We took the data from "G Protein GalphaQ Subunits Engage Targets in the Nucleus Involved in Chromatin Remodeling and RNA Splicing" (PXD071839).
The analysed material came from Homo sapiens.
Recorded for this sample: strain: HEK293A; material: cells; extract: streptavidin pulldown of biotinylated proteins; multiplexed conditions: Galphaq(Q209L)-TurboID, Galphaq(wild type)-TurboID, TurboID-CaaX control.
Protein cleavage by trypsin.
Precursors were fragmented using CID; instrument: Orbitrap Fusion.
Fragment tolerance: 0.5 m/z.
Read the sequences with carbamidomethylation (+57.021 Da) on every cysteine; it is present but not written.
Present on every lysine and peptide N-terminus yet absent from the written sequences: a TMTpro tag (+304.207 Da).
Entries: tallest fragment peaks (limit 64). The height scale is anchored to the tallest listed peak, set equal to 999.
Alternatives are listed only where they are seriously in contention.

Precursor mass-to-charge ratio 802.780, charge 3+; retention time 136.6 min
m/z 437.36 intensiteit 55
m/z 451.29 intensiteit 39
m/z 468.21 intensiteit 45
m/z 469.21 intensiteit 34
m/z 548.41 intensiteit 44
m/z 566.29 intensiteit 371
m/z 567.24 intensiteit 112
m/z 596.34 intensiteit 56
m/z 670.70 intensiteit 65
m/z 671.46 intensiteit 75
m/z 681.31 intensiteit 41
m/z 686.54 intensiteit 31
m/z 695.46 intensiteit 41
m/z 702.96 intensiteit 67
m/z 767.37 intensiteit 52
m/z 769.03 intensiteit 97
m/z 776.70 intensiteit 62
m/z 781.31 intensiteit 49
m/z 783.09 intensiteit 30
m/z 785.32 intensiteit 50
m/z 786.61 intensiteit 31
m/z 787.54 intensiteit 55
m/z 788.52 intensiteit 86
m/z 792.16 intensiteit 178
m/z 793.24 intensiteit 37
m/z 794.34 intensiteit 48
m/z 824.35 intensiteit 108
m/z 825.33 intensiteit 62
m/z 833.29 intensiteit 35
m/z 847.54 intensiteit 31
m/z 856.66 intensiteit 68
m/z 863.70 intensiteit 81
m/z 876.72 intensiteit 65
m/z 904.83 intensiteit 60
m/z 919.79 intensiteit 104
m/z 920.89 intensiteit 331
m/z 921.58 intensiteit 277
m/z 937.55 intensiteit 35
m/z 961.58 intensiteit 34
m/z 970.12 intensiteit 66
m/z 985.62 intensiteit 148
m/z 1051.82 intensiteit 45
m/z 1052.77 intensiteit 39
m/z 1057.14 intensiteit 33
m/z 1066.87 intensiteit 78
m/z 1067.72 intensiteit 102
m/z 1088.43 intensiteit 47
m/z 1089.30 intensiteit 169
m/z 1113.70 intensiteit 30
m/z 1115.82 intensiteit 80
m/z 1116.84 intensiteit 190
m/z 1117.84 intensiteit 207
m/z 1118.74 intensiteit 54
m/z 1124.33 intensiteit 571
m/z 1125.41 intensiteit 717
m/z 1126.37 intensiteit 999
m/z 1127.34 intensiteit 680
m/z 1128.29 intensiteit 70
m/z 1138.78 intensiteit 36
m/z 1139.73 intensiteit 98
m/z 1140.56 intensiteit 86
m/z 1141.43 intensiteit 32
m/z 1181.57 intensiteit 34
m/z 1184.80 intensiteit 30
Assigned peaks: 437.36 [y3 +YVR], 566.29 [y4 +E], 681.31 [y5 +D], 1113.70 [y6 +K], 792.16 [y10++], 856.66 [y11++ +E], 970.12 [y13++ +QV], 468.21 [b1 +Y], 596.34 [b2 +Q], 695.46 [b3 +V], 824.35 [b4 +E], 937.55 [b5 +L], 863.70 [b9++], 920.89 [b10++ +D], 985.62 [b11++ +E], 1116.84 [b13++ +YV], 567.24 [y4 isotope], 825.33 [b4 isotope]
Shortlist:
#1 YQVELENLKDEYVR: very high, 99%
Chemical formula: C96[13C]14H174N22[15N]4O33
Bonds covered: 10 of 13
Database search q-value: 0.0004
From protein: TATA element modulatory factor (TMF1, P82094)
Taxon: Homo sapiens
Measured neutral mass: 2405.318 Da
Residues the ladder does not order: E6-L8, Y12-V13